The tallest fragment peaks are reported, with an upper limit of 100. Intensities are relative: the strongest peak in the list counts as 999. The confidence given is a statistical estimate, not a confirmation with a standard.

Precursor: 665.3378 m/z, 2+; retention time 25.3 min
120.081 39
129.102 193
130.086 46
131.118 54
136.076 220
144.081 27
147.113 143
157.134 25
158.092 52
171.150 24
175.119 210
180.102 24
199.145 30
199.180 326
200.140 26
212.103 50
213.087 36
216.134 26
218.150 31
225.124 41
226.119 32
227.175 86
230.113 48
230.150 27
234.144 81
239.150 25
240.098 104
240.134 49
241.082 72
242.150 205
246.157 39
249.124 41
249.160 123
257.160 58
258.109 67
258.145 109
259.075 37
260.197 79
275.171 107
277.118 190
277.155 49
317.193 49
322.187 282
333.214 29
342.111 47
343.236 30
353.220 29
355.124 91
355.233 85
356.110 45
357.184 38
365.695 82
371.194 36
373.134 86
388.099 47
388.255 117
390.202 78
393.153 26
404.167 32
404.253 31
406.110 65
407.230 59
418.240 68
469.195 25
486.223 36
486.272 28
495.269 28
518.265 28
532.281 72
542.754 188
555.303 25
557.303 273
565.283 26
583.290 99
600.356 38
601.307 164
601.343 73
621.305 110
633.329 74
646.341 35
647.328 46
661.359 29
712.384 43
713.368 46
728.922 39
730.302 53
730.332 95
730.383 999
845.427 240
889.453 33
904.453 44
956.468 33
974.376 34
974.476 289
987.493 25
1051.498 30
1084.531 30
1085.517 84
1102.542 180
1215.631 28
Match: ILQEDPTNTAAR isolated at M+1, tentative; ILQ(deam)EDPTNTAAR, tentative
Deamidation and a 13C precursor both add about 1 Da.
Taxon: Homo sapiens; Observed mass: 1328.661 Da (M+1 peak)
Peak labels (top candidate):
| m/z | ion |
|---|---|
| 158.09 | y(1)-NH3 |
| 175.12 | y(1) |
| 199.18 | a(2) |
| 227.18 | b(2) |
| 246.16 | y(2) |
| 317.19 | y(3) |
| 355.12 | internal-QED-H2O |
| 355.23 | b(3) |
| 357.18 | y(7)-NH3++ |
| 365.70 | y(7)++ |
| 371.19 | internal-LQE |
| 373.13 | internal-QED |
| 418.24 | y(4) |
| 532.28 | y(5) |
| 542.75 | y(10)-H2O++ |
| 633.33 | y(6) |
| 730.38 | y(7) |

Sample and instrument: Sample from Homo sapiens. Sample conditions: clinical group: histologically normal; time: fetal; material: gut; extract: basic reversed-phase peptide fractionation; method: basic reversed-phase fractionation, LTQ Orbitrap Elite; fraction: 14. Proteolytic enzyme: trypsin. Peptides were fragmented with HCD.